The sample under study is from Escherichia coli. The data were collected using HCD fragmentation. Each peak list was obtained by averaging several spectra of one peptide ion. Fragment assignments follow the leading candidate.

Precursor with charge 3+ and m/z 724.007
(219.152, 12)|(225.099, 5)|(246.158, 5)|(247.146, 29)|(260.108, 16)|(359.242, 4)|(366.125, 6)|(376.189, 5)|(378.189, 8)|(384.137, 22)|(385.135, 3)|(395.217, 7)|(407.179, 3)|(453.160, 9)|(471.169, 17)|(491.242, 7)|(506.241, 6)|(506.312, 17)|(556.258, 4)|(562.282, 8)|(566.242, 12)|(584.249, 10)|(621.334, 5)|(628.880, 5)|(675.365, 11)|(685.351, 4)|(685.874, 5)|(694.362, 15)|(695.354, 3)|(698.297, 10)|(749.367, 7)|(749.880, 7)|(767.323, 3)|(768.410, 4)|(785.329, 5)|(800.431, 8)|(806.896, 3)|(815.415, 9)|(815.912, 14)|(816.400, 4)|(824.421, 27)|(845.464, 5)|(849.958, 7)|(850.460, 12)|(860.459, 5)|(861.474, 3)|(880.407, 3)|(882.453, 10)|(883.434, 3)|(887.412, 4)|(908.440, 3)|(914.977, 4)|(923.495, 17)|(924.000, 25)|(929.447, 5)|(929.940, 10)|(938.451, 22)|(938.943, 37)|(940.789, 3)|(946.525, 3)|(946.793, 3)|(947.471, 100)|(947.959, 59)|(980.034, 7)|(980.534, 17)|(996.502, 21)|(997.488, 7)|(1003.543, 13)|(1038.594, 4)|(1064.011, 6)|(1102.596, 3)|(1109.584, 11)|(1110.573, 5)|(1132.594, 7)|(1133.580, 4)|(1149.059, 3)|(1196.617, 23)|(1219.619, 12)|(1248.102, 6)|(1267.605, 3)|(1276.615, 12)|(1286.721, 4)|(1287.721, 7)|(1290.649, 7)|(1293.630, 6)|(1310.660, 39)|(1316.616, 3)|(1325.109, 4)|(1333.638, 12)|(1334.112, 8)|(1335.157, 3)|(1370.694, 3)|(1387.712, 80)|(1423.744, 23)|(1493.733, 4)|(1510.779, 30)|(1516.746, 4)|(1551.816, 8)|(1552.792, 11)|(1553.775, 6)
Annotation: y2 = 246.158; y3 = 359.242; DFL internal = 376.189; y4 = 506.312; y5 = 621.334; y6 = 768.410; y14-H2O²⁺ = 815.415; y14-NH3²⁺ = 815.912; y14-NH3²⁺ M+1 = 816.400; y14²⁺ = 824.421; y7 = 882.453; y8 = 996.502; y8 M+1 = 997.488; y9 = 1109.584; y9 M+1 = 1110.573; y10 = 1196.617; y11-NH3 = 1293.630; y11 = 1310.660; y12 = 1423.744; y13 = 1510.779
Call: M[+15.9949]LM[+15.9949]DHSLNSLNNFDFLAR - very high, 99%
Mods: oxidation on M1 and oxidation on M3 | Chemical formula: C93H144N26O30S2 | Calculated monoisotopic mass: 2168.9983 Da | Cleavages seen: 13 of 17